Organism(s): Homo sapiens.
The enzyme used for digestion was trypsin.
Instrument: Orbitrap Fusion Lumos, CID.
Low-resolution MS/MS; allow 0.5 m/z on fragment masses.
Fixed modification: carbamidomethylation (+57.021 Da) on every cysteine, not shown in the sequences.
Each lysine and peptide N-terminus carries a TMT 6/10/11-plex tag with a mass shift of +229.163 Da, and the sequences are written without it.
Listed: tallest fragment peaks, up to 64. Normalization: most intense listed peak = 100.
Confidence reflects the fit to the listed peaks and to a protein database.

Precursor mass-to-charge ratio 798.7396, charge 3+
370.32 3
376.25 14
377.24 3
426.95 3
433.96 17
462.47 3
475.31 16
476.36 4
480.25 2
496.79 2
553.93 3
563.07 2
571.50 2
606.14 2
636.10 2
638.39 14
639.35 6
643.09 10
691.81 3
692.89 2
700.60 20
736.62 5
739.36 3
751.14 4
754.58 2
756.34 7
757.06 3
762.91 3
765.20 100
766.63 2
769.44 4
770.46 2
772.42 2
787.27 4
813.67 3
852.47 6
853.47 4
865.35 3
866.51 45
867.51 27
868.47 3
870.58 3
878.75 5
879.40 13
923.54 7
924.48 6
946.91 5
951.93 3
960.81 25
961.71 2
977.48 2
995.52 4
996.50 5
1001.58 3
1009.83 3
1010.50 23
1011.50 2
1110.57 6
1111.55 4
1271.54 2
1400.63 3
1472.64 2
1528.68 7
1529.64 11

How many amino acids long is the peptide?
It has 16 residues.

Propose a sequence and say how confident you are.
1. HLCVLASNCDEPMYVK (99%)

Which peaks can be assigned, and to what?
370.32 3 b4++
376.25 14 y1
377.24 3 y1 13C
426.95 3 unknown
433.96 17 y5++
462.47 3 unknown
475.31 16 y2
476.36 4 y2 13C
480.25 2 b2
496.79 2 unknown
553.93 3 unknown
563.07 2 unknown
571.50 2 unknown
606.14 2 unknown
636.10 2 unknown
638.39 14 y3
639.35 6 y3 13C
643.09 10 b9++
691.81 3 unknown
692.89 2 unknown
700.60 20 b10++
736.62 5 unknown
739.36 3 b4
751.14 4 unknown
754.58 2 unknown
756.34 7 unknown
757.06 3 unknown
762.91 3 y11-H2O++
765.20 100 b11++
766.63 2 unknown
769.44 4 y4
770.46 2 y4 13C
772.42 2 unknown
787.27 4 unknown
813.67 3 unknown
852.47 6 b5
853.47 4 b5 13C
865.35 3 unknown
866.51 45 y5
867.51 27 y5 13C
868.47 3 unknown
870.58 3 unknown
878.75 5 unknown
879.40 13 b13++
923.54 7 b6
924.48 6 unknown
946.91 5 unknown
951.93 3 unknown
960.81 25 b14++
961.71 2 unknown
977.48 2 unknown
995.52 4 y6
996.50 5 unknown
1001.58 3 unknown
1009.83 3 unknown
1010.50 23 b7
1011.50 2 b7 13C
1110.57 6 y7
1111.55 4 y7 13C
1271.54 2 unknown
1400.63 3 unknown
1472.64 2 unknown
1528.68 7 b11
1529.64 11 unknown

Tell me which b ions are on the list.
b2, b4, b5, b6, b7, b9, b10, b11, b13 and b14.

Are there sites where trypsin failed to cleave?
No, none.

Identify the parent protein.
Small ribosomal subunit protein eS12 (RPS12, P25398), residues 48 to 63.